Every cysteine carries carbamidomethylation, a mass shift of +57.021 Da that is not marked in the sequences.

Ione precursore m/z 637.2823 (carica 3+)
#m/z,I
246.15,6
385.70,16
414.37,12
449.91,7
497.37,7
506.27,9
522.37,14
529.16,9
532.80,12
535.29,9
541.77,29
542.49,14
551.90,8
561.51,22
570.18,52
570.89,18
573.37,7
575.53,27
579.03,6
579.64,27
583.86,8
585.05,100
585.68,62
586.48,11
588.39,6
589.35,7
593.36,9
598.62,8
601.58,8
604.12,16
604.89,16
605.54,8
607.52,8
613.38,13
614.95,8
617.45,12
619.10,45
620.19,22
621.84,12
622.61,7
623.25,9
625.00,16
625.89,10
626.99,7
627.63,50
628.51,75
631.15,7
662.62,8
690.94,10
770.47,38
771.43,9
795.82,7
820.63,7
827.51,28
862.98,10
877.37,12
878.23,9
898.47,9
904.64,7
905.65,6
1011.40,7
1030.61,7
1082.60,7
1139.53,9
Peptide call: [Dehydrated]-ET[Phospho]K[Oxidation]DLYAP[Oxidation]KPSGK[Oxidation]AS[Phospho]K [leaning]; [Dehydrated]-ETK[Oxidation]DLY[Phospho]AP[Oxidation]KPSGK[Oxidation]AS[Phospho]K [doubtful]
The peaks do not settle the modification site.
Taxon: Homo sapiens
Identified fragments (best match):
| m/z | ion |
|---|---|
| 619.10 | b10²⁺ |
| 770.47 | y7 |
| 541.77 | y10²⁺ |
| 570.89 | b9²⁺ |
| 385.70 | y7²⁺ |
| 604.89 | precursor-H3PO4³⁺ |
| 1139.53 | b10-H3PO4 |
| 506.27 | y9²⁺ |
| 623.25 | y11²⁺ |
| 529.16 | y4 |
| 771.43 | y7 iso1 |
| 898.47 | y8 |
| 1011.40 | y9 |
| 1082.60 | y10 |
| 449.91 | y8²⁺ |
| 497.37 | y9-H2O²⁺ |

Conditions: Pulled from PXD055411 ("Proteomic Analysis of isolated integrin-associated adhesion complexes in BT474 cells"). Species: Homo sapiens. Sample details: strain: BT474; material: isolated integrin-associated adhesion complexes. Mass spectrometer used: LTQ FT. Fragments were measured at unit resolution, so match them within 0.5 m/z.